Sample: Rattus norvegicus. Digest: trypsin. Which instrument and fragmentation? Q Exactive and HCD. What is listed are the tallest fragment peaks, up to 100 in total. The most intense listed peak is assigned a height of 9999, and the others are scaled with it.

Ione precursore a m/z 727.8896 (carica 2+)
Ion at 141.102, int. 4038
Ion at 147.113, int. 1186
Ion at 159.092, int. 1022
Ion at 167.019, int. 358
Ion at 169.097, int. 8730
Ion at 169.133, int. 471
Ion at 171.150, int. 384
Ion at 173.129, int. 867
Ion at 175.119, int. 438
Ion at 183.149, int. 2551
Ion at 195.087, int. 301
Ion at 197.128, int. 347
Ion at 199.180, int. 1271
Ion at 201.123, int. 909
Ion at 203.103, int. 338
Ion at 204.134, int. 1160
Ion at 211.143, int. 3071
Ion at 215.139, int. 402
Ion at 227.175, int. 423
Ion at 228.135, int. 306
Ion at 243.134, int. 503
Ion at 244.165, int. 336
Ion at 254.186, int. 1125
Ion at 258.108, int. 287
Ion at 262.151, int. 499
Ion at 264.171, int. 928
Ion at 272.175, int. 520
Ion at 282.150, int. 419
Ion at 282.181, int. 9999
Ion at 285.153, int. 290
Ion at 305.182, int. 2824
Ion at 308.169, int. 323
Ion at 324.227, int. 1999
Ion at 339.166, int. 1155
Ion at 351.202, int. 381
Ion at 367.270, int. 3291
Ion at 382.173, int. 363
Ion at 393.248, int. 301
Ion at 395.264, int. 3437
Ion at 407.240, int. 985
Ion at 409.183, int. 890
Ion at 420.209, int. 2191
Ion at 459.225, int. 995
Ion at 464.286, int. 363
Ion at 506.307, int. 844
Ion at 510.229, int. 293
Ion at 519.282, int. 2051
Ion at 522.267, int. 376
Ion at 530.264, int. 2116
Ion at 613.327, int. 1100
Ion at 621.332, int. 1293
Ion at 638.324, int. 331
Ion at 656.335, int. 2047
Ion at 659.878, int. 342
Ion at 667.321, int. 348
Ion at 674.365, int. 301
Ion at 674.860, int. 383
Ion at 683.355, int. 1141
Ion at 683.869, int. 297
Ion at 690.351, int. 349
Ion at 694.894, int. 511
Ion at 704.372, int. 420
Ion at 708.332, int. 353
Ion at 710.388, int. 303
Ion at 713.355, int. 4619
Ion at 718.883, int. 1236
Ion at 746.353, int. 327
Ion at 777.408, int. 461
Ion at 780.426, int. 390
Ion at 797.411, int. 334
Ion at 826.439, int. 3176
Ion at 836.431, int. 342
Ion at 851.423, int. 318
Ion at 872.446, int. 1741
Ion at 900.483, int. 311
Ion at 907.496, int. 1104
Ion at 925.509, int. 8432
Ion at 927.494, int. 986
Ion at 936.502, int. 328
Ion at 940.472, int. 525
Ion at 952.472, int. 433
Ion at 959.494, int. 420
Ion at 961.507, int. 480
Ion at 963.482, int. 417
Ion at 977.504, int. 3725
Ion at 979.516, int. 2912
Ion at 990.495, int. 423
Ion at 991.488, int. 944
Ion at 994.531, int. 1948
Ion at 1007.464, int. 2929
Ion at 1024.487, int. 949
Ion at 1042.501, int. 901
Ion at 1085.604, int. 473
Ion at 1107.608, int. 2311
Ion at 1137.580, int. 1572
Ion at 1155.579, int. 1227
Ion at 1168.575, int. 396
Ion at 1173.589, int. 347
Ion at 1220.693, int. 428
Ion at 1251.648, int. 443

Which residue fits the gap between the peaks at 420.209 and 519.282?
gap=99.073; residue=valine (V); residue mass=99.068

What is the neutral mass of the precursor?
(m/z − 1.00728) × 2 = 1453.765 Da.

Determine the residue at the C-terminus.
It is lysine (K).

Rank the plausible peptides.
* APIIC(+31.99)VLGHVDTGK - 0.90

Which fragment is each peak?
141.102,a2
147.113,y1
169.097,b2
183.149,internal PI-CO
195.087,internal GH
199.180,internal II-CO
204.134,y2
211.143,internal PI
227.175,internal II
254.186,a3
264.171,b3-H2O
282.181,b3
305.182,y3
308.169,internal LGH
324.227,internal PII
367.270,a4
395.264,b4
407.240,internal VLGH
409.183,internal GHVD
420.209,y4
459.225,internal PIIC(+31.99)
519.282,y5
530.264,b5
638.324,y6-H2O
656.335,y6
713.355,y7
718.883,precursor-H2O²⁺
826.439,y8
907.496,y9-H2O
925.509,y9
936.502,b9
1042.501,y10-H2O
1155.579,y11-H2O
1173.589,y11
1251.648,b12

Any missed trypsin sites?
No, none.

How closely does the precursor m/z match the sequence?
Referenced to the computed m/z of 727.8872, the error is +3.3 ppm.

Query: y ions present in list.
y1, y2, y3, y4, y5, y6, y7, y8, y9 and y11.